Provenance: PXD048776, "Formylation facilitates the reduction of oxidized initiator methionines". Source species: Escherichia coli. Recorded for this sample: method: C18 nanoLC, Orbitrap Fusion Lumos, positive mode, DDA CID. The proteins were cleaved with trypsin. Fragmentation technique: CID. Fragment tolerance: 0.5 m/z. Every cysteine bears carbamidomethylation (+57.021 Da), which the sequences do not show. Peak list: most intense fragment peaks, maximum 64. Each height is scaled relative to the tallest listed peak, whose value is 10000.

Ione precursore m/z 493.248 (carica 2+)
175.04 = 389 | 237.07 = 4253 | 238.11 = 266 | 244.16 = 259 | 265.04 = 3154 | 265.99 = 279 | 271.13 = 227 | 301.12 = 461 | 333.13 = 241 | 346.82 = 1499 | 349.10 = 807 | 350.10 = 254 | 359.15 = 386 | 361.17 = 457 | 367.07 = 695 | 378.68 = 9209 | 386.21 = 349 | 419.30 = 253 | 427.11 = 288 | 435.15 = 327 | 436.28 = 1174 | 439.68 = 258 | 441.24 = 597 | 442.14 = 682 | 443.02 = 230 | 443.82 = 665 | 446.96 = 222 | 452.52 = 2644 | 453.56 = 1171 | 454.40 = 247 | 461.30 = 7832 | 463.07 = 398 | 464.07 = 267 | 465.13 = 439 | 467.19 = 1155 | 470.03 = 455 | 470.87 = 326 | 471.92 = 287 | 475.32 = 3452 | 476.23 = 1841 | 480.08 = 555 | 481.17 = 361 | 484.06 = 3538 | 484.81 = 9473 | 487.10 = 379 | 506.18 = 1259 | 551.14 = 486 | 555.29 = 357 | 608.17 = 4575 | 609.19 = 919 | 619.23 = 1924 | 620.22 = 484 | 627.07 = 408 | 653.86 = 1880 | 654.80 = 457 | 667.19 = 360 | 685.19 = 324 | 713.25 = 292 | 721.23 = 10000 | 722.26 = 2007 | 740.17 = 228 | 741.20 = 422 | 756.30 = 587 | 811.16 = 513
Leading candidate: NDHLM[+15.9949]LAR
Confidence in the match: firm
Also possible: none
Chemical formula: C40H68N14O13S
Calculated mass: 984.4811 Da
Bonds covered: 7 of 7
From protein: Glucose-1-phosphate adenylyltransferase (glgC, P0A6V3)
Location: 7-14
Protein's organism: Escherichia coli
Neutral mass: 984.481 Da
Order taken from the database: none
Marked peaks: y(6)^2+ = 378.68 | prec-H2O^2+ = 484.06 | y(5) = 619.23 | y(4) = 506.18 | y(7)^2+ = 436.28 | b(3)-H2O = 349.10 | b(3) = 367.07 | y(6) = 756.30 | b(4) = 480.08 | b(7) = 811.16 | y(5) isotope = 620.22 | b(5) = 627.07 | b(4)-NH3 = 463.07 | y(1) = 175.04 | y(3) = 359.15 | b(6) = 740.17